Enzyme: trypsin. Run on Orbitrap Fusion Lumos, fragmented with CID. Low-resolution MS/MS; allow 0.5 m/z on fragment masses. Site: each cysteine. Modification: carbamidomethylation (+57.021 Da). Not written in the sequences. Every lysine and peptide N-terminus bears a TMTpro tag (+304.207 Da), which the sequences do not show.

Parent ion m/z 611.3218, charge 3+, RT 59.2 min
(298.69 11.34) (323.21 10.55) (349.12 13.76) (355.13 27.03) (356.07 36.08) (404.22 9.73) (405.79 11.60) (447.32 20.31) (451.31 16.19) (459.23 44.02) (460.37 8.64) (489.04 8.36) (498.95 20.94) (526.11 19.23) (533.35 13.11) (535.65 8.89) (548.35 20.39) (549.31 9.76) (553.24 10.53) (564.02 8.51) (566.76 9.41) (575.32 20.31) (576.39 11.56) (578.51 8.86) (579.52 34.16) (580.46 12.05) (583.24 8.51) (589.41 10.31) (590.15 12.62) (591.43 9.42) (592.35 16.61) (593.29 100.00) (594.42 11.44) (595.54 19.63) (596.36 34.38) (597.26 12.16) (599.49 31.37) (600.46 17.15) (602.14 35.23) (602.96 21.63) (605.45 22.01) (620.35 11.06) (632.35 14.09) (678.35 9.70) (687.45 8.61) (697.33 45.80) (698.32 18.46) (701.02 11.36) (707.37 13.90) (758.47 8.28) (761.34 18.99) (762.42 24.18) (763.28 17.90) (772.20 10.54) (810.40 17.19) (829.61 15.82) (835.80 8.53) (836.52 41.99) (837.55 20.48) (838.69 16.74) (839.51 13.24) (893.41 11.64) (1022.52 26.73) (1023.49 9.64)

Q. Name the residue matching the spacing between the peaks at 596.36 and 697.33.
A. Subtraction gives 100.97, which matches the residue mass of threonine (T) (101.05).

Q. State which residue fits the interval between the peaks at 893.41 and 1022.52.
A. The difference is 129.11, which corresponds to glutamate (E), residue mass 129.04.

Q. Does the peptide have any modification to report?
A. No.

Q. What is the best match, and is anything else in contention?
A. VESSEGEITHGLNR (confidence 99%)

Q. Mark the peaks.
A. {"b1": 404.22, "y7 2+": 405.79, "y4": 459.23, "y4 M+1": 460.37, "y9 2+": 498.95, "b2": 533.35, "a3": 592.35, "y5": 596.36, "y5 M+1": 597.26, "parent-H2O 3+": 605.45, "b3": 620.35, "b10 2+": 687.45, "y6": 697.33, "y6 M+1": 698.32, "b4": 707.37, "y7": 810.40, "b13 2+": 829.61, "b5": 836.52, "b5 M+1": 837.55, "b6": 893.41, "b7": 1022.52, "b7 M+1": 1023.49}